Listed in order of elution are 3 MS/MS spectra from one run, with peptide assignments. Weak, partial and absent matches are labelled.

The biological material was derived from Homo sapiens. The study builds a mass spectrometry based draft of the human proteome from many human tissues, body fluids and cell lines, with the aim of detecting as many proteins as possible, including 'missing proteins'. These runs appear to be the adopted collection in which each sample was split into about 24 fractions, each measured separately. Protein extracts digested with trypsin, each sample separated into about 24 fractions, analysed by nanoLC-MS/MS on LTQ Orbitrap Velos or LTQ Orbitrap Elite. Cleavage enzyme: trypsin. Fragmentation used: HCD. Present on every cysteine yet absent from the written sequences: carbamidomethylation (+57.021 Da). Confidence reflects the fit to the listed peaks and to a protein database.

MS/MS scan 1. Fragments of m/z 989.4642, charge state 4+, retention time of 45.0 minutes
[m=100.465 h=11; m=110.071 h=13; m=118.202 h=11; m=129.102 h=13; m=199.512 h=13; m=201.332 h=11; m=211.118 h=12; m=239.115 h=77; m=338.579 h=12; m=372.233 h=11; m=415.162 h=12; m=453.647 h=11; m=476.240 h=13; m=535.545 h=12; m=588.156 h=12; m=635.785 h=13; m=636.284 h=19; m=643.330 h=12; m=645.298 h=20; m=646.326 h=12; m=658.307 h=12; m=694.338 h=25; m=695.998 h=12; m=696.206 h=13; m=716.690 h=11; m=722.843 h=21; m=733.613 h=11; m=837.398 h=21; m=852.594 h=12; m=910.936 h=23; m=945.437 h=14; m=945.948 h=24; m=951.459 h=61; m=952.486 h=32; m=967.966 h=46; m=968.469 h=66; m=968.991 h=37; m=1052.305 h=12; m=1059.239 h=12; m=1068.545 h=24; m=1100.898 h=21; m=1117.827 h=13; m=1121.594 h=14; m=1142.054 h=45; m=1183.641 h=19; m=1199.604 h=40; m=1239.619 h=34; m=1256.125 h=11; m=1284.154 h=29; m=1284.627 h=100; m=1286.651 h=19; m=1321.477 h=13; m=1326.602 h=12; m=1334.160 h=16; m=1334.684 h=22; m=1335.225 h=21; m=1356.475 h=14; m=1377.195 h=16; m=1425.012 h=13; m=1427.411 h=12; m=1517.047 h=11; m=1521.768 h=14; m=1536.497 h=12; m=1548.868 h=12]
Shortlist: {"THSDSKPYGPMSVGLDFSLPGMEHVYGIPEHADNLR with an M+1 precursor": "low"}
Matched peaks: {"imm(H)": 110.071, "a2": 211.118, "b2": 239.115, "y8 2+": 476.240, "b12-H2O 2+": 635.785, "b18 3+": 636.284, "b14 2+": 722.843, "y22 3+": 837.398, "y16-NH3 2+": 910.936, "b18-NH3 2+": 945.437, "y8": 951.459, "y17 2+": 967.966, "y17 2+ isotope": 968.469, "y11": 1284.627, "b25-H2O 2+": 1326.602, "y25 2+": 1377.195}

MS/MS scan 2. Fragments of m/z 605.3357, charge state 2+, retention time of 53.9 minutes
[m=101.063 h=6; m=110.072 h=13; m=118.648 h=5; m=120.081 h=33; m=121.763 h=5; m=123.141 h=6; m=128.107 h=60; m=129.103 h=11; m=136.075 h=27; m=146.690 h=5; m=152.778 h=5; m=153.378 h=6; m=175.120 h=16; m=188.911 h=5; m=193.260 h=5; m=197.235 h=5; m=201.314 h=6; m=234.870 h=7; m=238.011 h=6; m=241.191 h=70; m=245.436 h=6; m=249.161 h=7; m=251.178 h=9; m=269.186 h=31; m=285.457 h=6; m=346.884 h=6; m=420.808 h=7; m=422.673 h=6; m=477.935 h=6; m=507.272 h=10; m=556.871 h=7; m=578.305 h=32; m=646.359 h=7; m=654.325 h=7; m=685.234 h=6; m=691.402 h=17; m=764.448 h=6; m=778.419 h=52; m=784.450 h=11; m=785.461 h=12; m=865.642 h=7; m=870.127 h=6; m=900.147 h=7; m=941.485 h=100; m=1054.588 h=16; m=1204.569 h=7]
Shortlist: {"(+42.01)-LLYSLAFNAR": "very high"}
Bonds covered: 7 of 9
Order taken from the database: F7-A9
Matched peaks: {"imm(F)": 120.081, "a1": 128.107, "imm(Y)": 136.075, "y1": 175.120, "a2": 241.191, "b2-H2O": 251.178, "b2": 269.186, "y4": 507.272, "y5": 578.305, "y6": 691.402, "y7": 778.419, "y8": 941.485, "y9": 1054.588}

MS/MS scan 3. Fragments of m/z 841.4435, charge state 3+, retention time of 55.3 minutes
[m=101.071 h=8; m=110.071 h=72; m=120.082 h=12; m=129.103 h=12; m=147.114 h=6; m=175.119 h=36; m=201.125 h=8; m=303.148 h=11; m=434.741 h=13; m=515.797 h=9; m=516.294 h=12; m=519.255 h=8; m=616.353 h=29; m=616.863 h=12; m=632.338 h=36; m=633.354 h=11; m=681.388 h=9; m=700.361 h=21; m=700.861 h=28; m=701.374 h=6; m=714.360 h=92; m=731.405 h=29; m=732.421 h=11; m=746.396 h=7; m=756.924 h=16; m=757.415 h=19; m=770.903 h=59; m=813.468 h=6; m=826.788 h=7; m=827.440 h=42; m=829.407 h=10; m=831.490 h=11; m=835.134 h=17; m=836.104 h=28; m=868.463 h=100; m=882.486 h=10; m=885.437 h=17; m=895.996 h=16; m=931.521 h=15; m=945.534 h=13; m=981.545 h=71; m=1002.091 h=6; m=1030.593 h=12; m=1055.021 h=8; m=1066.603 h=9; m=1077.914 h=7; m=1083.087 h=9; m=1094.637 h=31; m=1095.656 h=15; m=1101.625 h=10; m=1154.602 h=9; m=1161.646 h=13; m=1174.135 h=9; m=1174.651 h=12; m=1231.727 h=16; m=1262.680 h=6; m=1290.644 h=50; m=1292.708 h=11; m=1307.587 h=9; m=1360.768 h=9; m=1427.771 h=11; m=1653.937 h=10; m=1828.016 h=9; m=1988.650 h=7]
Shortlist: {"YRLEVGIQAMEHLIHVLQTDR with an M+1 precursor": "high"}
Bonds covered: 9 of 20
Order taken from the database: Y1-A9, M10-E11, Q18-D20
Matched peaks: {"imm(Q)": 101.071, "imm(H)": 110.071, "y1": 175.119, "b2-NH3": 303.148, "y7 2+": 434.741, "b9 2+": 515.797, "b9 2+ isotope": 516.294, "y4": 519.255, "y10 2+": 616.353, "y5": 632.338, "b6-NH3": 701.374, "b12 2+": 714.360, "y6": 731.405, "y12 2+": 746.396, "b13 2+": 770.903, "b7-H2O": 813.468, "b14 2+": 827.440, "y7": 868.463, "y8": 981.545, "y9": 1094.637, "b20 2+": 1174.135, "b11": 1290.644}